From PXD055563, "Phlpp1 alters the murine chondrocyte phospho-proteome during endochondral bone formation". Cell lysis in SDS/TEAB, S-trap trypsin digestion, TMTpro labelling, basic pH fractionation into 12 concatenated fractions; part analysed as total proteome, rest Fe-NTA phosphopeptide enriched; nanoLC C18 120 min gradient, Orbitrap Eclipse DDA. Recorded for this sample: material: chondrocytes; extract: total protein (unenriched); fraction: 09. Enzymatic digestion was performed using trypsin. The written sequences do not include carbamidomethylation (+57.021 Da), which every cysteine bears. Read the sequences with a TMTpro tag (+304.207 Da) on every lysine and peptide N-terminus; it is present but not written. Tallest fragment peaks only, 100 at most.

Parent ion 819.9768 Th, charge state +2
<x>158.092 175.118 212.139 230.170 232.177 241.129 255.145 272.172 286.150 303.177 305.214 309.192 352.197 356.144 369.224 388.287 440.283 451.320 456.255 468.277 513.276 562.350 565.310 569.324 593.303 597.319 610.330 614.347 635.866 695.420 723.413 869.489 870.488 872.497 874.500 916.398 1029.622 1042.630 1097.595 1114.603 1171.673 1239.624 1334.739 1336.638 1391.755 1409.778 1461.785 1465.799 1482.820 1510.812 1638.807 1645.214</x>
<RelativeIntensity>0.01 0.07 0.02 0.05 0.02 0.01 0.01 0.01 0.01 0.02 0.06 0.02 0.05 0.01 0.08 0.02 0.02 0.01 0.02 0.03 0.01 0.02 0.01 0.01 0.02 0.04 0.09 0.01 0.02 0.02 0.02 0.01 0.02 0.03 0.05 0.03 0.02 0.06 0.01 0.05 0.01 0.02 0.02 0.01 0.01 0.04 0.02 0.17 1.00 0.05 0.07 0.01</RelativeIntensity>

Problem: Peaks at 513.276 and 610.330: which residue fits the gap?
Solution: The match is proline (P): gap 97.054, residue mass 97.053.

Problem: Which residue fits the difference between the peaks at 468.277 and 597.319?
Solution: They sit 129.042 apart, and that matches glutamate (E) (residue mass 129.043).

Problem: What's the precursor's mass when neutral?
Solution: The m/z less the proton mass (1.00728), all multiplied by 2, is 1637.939 Da.

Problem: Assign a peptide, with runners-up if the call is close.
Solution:
* YEKPGSPPR (99%)

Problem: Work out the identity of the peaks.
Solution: 158.092 (y1-NH3), 175.118 (y1), 255.145 (y2-NH3), 272.172 (y2), 305.214 (whole tag), 352.197 (y3-NH3), 369.224 (y3), 440.283 (a1), 456.255 (y4), 468.277 (b1), 513.276 (y5), 569.324 (a2), 593.303 (y6-NH3), 597.319 (b2), 610.330 (y6), 635.866 (b6++), 1029.622 (b3), 1042.630 (y7), 1171.673 (y8)

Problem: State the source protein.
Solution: Fibronectin (Fn1, P11276), residues 2027 to 2035.

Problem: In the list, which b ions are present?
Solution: b1, b2, b3 and b6.